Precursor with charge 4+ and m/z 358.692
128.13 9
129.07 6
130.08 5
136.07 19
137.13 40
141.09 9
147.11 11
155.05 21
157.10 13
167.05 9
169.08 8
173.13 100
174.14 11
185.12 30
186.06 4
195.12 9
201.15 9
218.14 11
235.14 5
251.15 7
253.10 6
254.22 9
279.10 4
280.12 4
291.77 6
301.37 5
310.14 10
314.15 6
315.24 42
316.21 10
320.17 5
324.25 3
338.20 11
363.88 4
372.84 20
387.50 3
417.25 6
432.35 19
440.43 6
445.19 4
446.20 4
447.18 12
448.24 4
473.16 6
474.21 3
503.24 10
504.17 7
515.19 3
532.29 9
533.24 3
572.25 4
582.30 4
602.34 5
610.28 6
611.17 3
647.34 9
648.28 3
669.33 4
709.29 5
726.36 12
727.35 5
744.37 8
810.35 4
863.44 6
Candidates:
1) SLAPSIHGHDYVK[+8.0142]	very high, 99%
Elemental formula: C58[13C]6H98N16[15N]2O19
Share of listed intensity explained: 40%
Cleavages seen: 8 of 12
Protein match: DNA replication licensing factor MCM3 (MCM3, P25205)
Protein positions: 302-314
Protein's organism: Homo sapiens
Neutral mass: 1430.739 Da
Order not shown by the fragments: S1-L2, A3-I6
Fragment matches:
136.07: imm. Y
137.13: y1-H2O
155.05: y1
173.13: a2
201.15: b2
254.22: y2
363.88: y6^2+
417.25: y3
432.35: y7^2+
532.29: y4
533.24: y4 isotope
669.33: y5
726.36: y6
727.35: y6 isotope
863.44: y7

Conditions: Derived from Homo sapiens. The mass spectrometer was Orbitrap Fusion. The fragment scans are low resolution (about ±0.5 m/z).